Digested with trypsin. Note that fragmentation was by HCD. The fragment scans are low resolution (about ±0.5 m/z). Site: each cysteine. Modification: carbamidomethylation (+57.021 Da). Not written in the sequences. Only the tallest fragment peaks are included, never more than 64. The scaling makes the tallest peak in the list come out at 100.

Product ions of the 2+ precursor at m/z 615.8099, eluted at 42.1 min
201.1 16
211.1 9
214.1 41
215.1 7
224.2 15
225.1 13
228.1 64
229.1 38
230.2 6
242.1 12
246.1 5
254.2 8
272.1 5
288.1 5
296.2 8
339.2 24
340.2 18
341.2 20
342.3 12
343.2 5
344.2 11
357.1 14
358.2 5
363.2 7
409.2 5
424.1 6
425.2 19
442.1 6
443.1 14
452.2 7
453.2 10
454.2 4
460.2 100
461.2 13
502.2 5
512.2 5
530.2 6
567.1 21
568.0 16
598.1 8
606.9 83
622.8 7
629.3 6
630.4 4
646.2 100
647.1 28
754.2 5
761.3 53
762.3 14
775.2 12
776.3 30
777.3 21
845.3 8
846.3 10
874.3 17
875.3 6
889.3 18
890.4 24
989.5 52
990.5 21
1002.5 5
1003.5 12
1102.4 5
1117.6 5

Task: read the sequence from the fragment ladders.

Precursor: m/z 615.8099; charge: 2+; neutral mass: 1229.605 Da.

Starting from water plus a proton (19.018), the y series reads from the C-terminus:
y? 363.2: +344.2 = an unassigned stretch
y? 460.2: +97.0 = P
y? 646.2: +186.0 = W
y? 761.3: +115.1 = D
y? 874.3: +113.0 = L/I
y? 989.5: +115.2 = D
y? 1102.4: +112.9 = L/I
From the end of the y ladder to the whole peptide (MH+): 128.2 = K/Q

The b ions, taken from the N-terminus, build up from a proton (1.007):
b2 242.1: +241.1 = a gap, perhaps K/Q + L/I
b3 357.1: +115.0 = D

These singly charged ions give only part of the sequence: (K/Q)LDLDWP<gap 344.2>. Mass does not tell L from I, so L stands for either.

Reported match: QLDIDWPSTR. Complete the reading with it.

- STR: calculated 344.181, observed 344.2
Total: 1229.604 Da calculated, 1229.605 Da from the precursor.

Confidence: 99%
Labelled peaks:
363.2 → y3+
460.2 → y4+
646.2 → y5+
761.3 → y6+
874.3 → y7+
989.5 → y8+
1102.4 → y9+
242.1 → b2+
357.1 → b3+
443.1 → y4-NH3+
629.3 → y5-NH3+
224.2 → b2-H2O+
339.2 → b3-H2O+
452.2 → b4-H2O+
453.2 → b4-NH3+
567.1 → b5-H2O+
214.1 → a2+
606.9 → precursor-H2O++
358.2 → b3+ isotope
461.2 → y4+ isotope
647.1 → y5+ isotope
762.3 → y6+ isotope
875.3 → y7+ isotope
990.5 → y8+ isotope